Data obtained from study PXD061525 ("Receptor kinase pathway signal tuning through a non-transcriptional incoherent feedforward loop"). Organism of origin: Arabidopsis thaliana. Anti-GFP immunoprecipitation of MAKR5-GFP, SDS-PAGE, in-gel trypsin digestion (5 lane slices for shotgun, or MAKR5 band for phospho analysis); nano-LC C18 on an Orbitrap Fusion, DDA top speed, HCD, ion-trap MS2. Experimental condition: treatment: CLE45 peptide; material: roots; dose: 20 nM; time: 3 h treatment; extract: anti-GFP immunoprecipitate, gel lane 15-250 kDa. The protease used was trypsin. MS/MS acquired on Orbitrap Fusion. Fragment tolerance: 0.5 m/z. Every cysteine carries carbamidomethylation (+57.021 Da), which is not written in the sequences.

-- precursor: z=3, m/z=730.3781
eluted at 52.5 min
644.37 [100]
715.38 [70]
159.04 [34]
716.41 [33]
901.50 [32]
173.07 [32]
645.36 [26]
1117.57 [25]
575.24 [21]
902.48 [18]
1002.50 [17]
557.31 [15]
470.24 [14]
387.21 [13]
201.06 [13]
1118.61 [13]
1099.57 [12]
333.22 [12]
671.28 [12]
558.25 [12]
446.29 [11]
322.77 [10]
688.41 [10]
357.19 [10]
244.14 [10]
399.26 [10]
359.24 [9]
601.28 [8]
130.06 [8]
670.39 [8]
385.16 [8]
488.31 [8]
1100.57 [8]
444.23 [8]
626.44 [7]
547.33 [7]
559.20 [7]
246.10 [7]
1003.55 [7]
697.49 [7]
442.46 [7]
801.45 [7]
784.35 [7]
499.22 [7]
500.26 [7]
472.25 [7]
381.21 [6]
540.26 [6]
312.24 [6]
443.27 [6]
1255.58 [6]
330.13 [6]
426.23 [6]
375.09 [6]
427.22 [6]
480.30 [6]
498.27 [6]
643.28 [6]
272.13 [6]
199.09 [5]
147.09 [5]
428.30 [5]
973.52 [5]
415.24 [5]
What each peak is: {"y6": 644.37, "y7": 715.38, "imm. W": 159.04, "y7 isotope": 716.41, "y8": 901.50, "a2": 173.07, "y6 isotope": 645.36, "y10": 1117.57, "b5": 575.24, "y8 isotope": 902.48, "y9": 1002.50, "b5-H2O": 557.31, "b2": 201.06, "y10 isotope": 1118.61, "y10-H2O": 1099.57, "y3": 333.22, "b6-NH3": 671.28, "y4": 446.29, "y6++": 322.77, "b6": 688.41, "y1-NH3": 130.06, "b6-H2O": 670.39, "b4": 444.23, "y6-H2O": 626.44, "y5": 547.33, "y2": 246.10, "y9 isotope": 1003.55, "y7-H2O": 697.49, "b7": 801.45, "b7-NH3": 784.35, "b3": 330.13, "b4-H2O": 426.23, "y1": 147.09, "b9": 973.52}
Rank 1: SIENMLIDGVDTWAPTLSVK
Conf.: fair, 75%
Alternatives: SIENMLVDGIDTWAPTLSVK, speculative, 20%
Another sequence also explains some of the peaks.
Precursor neutral mass: 2188.112 Da